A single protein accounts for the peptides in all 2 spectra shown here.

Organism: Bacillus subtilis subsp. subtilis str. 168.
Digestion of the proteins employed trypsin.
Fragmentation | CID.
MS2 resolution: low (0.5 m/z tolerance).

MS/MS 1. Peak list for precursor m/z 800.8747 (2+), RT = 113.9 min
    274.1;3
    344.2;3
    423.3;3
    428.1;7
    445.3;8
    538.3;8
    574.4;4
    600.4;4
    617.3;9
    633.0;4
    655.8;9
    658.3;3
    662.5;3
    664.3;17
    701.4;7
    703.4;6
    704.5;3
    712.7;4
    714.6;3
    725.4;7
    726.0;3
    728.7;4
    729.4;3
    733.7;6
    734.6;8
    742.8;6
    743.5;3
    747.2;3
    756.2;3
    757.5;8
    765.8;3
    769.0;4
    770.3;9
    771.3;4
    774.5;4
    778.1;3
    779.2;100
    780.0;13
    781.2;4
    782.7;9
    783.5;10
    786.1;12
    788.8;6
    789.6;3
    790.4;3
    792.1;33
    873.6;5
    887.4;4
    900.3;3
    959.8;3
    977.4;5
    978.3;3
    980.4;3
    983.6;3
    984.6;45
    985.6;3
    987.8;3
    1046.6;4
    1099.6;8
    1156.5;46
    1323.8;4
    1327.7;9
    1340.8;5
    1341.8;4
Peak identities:
274.1	b2
423.3	y3
445.3	b3
538.3	y4
600.4	b5-NH3
617.3	b5
664.3	y10++
701.4	y5
757.5	y11++
792.1	p-H2O++
887.4	y6
984.6	y7
985.6	y7 isotope
1099.6	y8
1156.5	y9
1327.7	y10
Proposed sequence: SWK[Carbamyl]GDPWYDYLK 90%

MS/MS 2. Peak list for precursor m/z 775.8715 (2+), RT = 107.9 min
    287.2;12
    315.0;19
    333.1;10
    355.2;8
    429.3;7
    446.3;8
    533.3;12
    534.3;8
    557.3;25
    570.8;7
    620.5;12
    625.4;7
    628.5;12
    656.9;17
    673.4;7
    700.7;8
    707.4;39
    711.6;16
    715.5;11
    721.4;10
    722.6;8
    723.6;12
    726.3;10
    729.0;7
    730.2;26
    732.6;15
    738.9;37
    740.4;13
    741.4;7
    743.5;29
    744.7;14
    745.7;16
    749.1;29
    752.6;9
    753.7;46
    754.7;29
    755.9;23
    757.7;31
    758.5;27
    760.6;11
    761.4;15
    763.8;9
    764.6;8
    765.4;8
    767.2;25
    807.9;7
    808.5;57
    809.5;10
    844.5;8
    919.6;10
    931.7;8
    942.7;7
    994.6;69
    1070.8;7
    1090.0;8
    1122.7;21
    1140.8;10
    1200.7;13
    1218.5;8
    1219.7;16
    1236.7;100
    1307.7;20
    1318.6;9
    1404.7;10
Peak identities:
287.2	a2
333.1	y2
446.3	y3
533.3	y4
557.3	b4
620.5	y5
707.4	y6
715.5	a5
726.3	b5-NH3
743.5	b5
767.2	p-H2O++
808.5	y7
809.5	y7 isotope
844.5	b6
994.6	y8
1122.7	y9
1200.7	b10-H2O
1218.5	b10
1236.7	y10
1307.7	y11
1404.7	b11
Proposed sequence: [Carbamidomethyl]-WANQWTSSSLWK 90%

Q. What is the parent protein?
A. Probable siderophore-binding lipoprotein YfiY (yfiY, O31567).

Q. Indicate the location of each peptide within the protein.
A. SWKGDPWYDYLK (81-92), WANQWTSSSLWK (272-283).

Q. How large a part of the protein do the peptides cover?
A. 7% of the protein: 24 of 325 residues.